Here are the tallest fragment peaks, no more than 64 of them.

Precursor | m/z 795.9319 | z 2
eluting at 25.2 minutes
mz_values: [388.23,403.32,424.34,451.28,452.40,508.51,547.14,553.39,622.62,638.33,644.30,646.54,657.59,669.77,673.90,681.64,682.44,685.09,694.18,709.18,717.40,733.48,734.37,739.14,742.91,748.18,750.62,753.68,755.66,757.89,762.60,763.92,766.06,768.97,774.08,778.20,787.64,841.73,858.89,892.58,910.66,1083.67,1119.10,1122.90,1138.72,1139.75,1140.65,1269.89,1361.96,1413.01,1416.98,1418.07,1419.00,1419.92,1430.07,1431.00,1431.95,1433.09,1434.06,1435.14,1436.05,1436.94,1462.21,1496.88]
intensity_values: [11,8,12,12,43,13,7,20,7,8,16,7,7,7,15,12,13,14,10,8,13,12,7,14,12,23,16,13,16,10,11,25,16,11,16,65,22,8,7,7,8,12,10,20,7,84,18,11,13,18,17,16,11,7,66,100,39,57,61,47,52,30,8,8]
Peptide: [+304.2071]-FTQC[+57.0215]QNGK[+304.2071]
Match probability: 0.99
Next best: none found
Mass error: +0.7 ppm | Share of listed intensity explained: 21% | Measured neutral mass: 1589.849 Da
Matched peaks:
a1	424.34
y1	451.28
b1	452.40
y2	508.51
b2	553.39
y3	622.62
y4-NH3	733.48
y4-NH3 isotope	734.37
y4	750.62
y5-H2O	892.58
y5	910.66
b6	1083.67
y7	1139.75
b7	1140.65

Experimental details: Sample: Homo sapiens. The sample: strain: HEK293T; material: cell lysate, soluble fraction after heating; treatment: thermal gradient 42-62 °C (PISA). The digest was prepared with trypsin. Instrument used: Orbitrap Eclipse. Fragmentation used: CID. Fragments were measured at unit resolution, so match them within 0.5 m/z.